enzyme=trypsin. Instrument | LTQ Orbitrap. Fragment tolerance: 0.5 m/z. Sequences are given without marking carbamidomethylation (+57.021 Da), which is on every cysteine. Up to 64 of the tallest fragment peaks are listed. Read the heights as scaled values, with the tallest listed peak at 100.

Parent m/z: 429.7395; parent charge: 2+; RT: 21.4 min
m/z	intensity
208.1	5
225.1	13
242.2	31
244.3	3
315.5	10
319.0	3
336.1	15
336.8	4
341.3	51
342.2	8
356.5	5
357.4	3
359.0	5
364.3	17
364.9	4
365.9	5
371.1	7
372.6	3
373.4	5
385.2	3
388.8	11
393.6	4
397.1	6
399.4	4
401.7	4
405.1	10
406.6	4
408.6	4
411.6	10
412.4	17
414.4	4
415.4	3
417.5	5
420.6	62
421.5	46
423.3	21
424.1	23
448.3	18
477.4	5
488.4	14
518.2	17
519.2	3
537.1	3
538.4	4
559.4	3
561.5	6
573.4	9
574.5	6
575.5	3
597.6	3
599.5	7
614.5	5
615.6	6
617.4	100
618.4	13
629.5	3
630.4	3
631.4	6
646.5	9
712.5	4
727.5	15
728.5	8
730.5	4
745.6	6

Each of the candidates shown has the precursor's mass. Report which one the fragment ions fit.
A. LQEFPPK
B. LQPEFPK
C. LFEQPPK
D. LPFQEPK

A

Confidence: 0.99
Assignments: y(5) = 617.4, parent-H2O(2+) = 420.6, y(3) = 341.3, b(2) = 242.2, b(4) = 518.2, y(4) = 488.4, b(2)-NH3 = 225.1, y(5)+i = 618.4, b(6) = 712.5, b(4)+i = 519.2, y(2) = 244.3